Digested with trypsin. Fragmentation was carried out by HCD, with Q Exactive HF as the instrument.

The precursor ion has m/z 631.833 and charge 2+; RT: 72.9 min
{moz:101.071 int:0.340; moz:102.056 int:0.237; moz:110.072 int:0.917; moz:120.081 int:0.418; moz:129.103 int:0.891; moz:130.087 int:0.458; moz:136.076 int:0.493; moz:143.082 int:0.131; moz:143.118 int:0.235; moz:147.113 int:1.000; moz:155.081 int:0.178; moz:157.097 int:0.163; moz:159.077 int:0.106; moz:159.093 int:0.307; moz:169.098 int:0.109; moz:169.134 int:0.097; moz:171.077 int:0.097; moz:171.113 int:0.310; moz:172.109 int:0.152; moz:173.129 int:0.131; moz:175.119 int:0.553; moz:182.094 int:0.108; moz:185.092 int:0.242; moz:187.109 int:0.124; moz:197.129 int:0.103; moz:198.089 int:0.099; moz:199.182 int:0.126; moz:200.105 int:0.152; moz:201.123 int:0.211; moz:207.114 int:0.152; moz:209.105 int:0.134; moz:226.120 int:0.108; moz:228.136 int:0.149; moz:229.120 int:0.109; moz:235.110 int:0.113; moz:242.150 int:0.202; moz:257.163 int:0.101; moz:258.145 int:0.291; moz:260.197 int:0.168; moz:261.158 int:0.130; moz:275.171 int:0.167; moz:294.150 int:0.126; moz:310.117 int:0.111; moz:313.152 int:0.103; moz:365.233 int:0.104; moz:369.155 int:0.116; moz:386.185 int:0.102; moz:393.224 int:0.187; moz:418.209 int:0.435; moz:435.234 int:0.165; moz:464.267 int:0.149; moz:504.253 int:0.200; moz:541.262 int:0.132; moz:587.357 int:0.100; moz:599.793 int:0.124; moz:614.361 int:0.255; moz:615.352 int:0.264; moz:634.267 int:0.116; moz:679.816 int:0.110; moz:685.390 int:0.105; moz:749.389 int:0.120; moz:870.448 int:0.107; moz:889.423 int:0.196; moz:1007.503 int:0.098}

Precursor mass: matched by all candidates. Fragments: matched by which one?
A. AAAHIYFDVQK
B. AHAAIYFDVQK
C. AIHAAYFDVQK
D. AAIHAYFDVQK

Option D: AAIHAYFDVQK. A count of matched b and y ions gives 5 for A, 5 for B, 6 for C and 9 for D.

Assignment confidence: confident
Labelled peaks:
immonium Q	101.07
immonium H	110.07
immonium F	120.08
y1-H2O	129.10
y1-NH3	130.09
immonium Y	136.08
b2	143.08
y1	147.11
y2-H2O	257.16
y2-NH3	258.15
y2	275.17
a4	365.23
b4	393.22
b5	464.27
y8(2+)	504.25
y7	870.45
b8	889.42
y8	1007.50